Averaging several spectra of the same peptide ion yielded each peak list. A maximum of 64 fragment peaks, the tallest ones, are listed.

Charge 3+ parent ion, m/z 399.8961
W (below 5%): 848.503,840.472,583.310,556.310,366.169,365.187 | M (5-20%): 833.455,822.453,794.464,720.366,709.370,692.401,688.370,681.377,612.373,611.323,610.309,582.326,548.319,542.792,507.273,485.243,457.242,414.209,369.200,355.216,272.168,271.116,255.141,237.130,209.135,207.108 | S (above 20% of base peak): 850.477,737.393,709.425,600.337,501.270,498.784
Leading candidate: LAYLHVTQPR (prob. 99%)
Theoretical neutral mass: 1196.6666 Da; Share of listed intensity explained: 61%; Cleavages seen: 7 of 9
Peak identities:
mz,ion
600.337,y5
737.393,y6
501.270,y4
850.477,y7
369.200,y6^2
414.209,internal YLH
582.326,y5-H2O
485.243,internal AYLH
507.273,y8^2
542.792,y9^2
720.366,y6-NH3
255.141,y2-NH3
272.168,y2
833.455,y7-NH3
209.135,internal HV-CO
237.130,internal HV
583.310,y5-NH3

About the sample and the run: The sample is from Zea mays. Dissociation method: CID.